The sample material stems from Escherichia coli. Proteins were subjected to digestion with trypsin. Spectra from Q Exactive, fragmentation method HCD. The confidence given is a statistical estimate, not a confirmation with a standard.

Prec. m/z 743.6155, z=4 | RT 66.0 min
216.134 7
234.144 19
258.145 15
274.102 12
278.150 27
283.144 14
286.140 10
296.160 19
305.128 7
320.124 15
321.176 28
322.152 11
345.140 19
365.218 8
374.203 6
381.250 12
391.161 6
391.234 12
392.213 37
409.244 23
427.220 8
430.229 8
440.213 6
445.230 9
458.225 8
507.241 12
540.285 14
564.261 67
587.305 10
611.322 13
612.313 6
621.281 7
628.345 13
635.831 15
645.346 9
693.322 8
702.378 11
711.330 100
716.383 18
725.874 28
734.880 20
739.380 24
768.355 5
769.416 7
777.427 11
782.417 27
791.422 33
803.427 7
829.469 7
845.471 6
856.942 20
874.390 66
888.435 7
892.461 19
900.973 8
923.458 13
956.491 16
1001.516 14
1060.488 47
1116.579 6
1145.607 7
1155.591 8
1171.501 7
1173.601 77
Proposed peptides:
* ATGDIATVH[Carbamidomethyl]HLPPTLMAQWYFGDASSK | weak
* ATGDIATVHH[Carbamidomethyl]LPPTLMAQWYFGDASSK | very weak
Observed mass: 2970.433 Da
Fragment annotation for the leading candidate: 216.134: y2-H2O, 234.144: y2, 274.102: int TGD, 278.150: int PPT-H2O, 286.140: int GDI, 296.160: int PPT, 320.124: int FGD, 321.176: y3, 345.140: b4, 374.203: y4-H2O, 391.161: int FGDA, 392.213: y4, 409.244: int LPPT, 430.229: a5, 440.213: b5-H2O, 445.230: int H[Carbamidomethyl]HL, 458.225: b5, 507.241: y5, 540.285: int PPTLM, 564.261: y6, 587.305: b11²⁺, 611.322: int PPTLMA, 621.281: y11-H2O²⁺, 635.831: b12²⁺, 693.322: y7-H2O, 711.330: y7, 725.874: b14-H2O²⁺, 734.880: b14²⁺, 782.417: b15-H2O²⁺, 791.422: b15²⁺, 856.942: b16²⁺, 874.390: y8, 892.461: b17²⁺, 923.458: b9, 956.491: b18²⁺, 1145.607: a11, 1155.591: b11-H2O, 1171.501: y10-NH3, 1173.601: b11